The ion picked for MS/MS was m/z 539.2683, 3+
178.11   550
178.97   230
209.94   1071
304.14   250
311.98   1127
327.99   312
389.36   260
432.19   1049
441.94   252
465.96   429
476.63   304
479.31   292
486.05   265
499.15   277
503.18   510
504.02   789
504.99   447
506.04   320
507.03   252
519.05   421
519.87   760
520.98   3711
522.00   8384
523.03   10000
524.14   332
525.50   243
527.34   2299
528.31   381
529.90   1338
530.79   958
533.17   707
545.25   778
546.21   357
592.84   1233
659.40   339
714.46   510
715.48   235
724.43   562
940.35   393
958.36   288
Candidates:
#1 VAQADEEAGSLLQER [fairly confident]
PTMs: none | Elemental formula: C66H110N20O27 | Calculated monoisotopic mass: 1614.7849 Da | Bonds covered: 5 of 14 | Measured neutral mass: 1614.783 Da | Residues whose order the peaks leave open: V1-Q3, A4-S10, E14-R15
What each peak is: 304.14 is y2 | 432.19 is y3 | 545.25 is y4 | 659.40 is y12++ | 958.36 is b10 | 592.84 is b12++ | 527.34 is y4-H2O or b11-H2O++ | 546.21 is y4 isotope

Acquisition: Digestion was done with trypsin. Precursors were fragmented using CID. The fragment scans are low resolution (about ±0.5 m/z).